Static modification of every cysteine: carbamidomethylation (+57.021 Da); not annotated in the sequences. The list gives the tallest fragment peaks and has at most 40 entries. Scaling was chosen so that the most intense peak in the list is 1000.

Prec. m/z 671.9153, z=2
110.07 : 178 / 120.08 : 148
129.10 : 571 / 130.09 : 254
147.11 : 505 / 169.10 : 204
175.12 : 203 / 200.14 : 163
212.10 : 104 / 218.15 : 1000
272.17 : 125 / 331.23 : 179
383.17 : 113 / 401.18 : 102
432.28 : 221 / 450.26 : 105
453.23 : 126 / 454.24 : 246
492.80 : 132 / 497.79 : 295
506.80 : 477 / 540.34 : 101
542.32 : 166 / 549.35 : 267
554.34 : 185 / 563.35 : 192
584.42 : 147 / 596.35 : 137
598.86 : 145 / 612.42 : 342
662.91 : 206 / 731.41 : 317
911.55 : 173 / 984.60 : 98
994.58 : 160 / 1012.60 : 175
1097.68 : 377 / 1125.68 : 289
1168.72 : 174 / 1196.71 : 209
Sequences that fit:
* RTLKIPAMTIAK 0.90
Modified residues: none
Formula: C60H111N17O15S
Matched intensity: 77%
Source protein: 60 kDa heat shock protein, mitochondrial (HSPD1, P10809)
Taxon: Homo sapiens
Measured neutral mass: 1341.816 Da
Peak assignments:
- 129.10: y1-H2O
- 130.09: y1-NH3
- 147.11: y1
- 169.10: PA internal
- 200.14: y2-H2O
- 218.15: y2
- 331.23: y3
- 401.18: PAMT internal
- 432.28: y4
- 497.79: b9-H2O(2+)
- 506.80: b9(2+)
- 554.34: b10-H2O(2+)
- 563.35: b10(2+)
- 584.42: a5
- 598.86: b11(2+)
- 612.42: b5
- 662.91: parent-H2O(2+)
- 731.41: y7
- 911.55: b8
- 984.60: a9
- 994.58: b9-H2O
- 1012.60: b9
- 1097.68: a10
- 1125.68: b10
- 1168.72: a11
- 1196.71: b11

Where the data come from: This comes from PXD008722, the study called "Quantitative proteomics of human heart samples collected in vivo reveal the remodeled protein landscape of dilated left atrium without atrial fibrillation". The specimen is from Homo sapiens. Sample conditions: material: right atrium biopsy; clinical group: mitral valve regurgitation; fraction: 8. Digestion was done with trypsin. Instrument: Q Exactive; fragmentation: HCD.